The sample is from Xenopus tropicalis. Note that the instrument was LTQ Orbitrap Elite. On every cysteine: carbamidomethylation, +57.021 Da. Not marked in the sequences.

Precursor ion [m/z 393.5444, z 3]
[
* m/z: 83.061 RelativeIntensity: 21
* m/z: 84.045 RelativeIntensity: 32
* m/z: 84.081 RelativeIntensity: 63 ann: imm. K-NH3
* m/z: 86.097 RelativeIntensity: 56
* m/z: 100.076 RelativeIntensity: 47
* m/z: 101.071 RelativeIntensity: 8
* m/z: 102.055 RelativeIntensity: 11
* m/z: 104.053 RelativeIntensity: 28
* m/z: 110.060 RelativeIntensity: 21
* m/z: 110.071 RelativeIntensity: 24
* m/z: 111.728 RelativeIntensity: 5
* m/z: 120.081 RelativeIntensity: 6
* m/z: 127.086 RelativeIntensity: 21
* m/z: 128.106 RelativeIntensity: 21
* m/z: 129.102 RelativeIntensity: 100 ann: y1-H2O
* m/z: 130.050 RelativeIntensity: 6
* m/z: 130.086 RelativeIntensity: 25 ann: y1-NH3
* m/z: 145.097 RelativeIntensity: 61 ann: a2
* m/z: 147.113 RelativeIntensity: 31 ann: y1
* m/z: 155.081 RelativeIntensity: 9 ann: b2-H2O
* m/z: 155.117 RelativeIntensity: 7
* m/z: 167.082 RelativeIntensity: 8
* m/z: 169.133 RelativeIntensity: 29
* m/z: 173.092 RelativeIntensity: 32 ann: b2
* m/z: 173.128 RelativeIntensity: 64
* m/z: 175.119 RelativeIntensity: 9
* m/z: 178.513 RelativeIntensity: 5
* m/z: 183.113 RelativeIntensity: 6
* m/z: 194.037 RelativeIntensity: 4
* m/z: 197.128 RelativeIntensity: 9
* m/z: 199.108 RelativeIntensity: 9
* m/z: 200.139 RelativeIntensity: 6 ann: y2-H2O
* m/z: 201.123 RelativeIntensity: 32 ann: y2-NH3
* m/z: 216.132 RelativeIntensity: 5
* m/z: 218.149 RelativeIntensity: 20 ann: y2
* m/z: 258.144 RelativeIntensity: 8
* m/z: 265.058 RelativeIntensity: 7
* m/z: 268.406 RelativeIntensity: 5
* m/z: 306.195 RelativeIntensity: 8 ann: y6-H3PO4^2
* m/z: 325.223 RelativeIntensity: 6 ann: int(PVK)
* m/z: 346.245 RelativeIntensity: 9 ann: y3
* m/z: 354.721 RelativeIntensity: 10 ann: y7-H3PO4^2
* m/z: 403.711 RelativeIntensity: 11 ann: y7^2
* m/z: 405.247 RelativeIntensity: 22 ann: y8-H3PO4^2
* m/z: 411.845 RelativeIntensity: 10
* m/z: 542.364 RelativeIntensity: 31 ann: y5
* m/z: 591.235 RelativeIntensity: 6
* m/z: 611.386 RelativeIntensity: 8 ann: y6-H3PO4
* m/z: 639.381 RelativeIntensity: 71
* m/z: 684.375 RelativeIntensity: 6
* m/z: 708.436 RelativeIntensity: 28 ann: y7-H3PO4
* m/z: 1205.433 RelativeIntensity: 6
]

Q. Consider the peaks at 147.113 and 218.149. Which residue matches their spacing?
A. For a gap of 71.036, the match is alanine (A), with residue mass 71.037.

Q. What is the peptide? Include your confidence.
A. ATVTPS[Phospho]PVKAK
Confidence in the match: very strong

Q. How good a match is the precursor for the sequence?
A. The mass error is +0.5 ppm, as the calculated m/z is 393.5442.

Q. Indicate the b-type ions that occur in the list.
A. b2.

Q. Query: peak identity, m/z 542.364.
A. m/z 542.364 is due to y5, that is, the last 5 residues (PVKAK), charge 1+.